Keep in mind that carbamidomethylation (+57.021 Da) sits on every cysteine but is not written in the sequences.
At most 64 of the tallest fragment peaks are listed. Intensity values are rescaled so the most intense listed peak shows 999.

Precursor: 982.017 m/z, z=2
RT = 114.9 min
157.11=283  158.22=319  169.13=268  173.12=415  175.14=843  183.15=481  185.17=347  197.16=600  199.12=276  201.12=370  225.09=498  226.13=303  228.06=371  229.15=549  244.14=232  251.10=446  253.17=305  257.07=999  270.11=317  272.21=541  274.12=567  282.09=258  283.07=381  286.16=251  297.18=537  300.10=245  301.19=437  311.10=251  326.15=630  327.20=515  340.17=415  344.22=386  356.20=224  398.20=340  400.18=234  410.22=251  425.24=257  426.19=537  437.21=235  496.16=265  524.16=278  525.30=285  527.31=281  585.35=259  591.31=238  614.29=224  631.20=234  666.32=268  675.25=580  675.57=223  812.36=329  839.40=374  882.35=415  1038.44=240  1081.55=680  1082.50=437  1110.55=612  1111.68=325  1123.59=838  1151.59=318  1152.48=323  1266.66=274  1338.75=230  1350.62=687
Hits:
1) [+43.0058]-GGVSLRPGDGVIHSWLNR - 90%
Mods: carbamylation on the N-terminus
Elemental formula: C85H135N29O25
Explained intensity: 31%
Source protein: Aconitate hydratase B (acnB, P36683)
Protein's organism: Escherichia coli
Neutral mass: 1962.019 Da
Order not shown by the fragments: G1-V3, L5-R6, P7-D9, G10-V11, S14-N17
Fragment ions: 175.14 y1, 675.25 y5, 812.36 y6, 1081.55 y9, 1350.62 y12, 257.07 b3, 344.22 b4, 882.35 b9, 1038.44 b11, 1151.59 b12, 157.11 y1-H2O, 326.15 b4-H2O, 229.15 a3, 585.35 a6, 1082.50 y9 M+1

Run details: Organism of origin: Escherichia coli. Sample details: material: cells. The protease here was trypsin. Analysis was carried out on Orbitrap Fusion Lumos. Fragment tolerance: 0.5 m/z.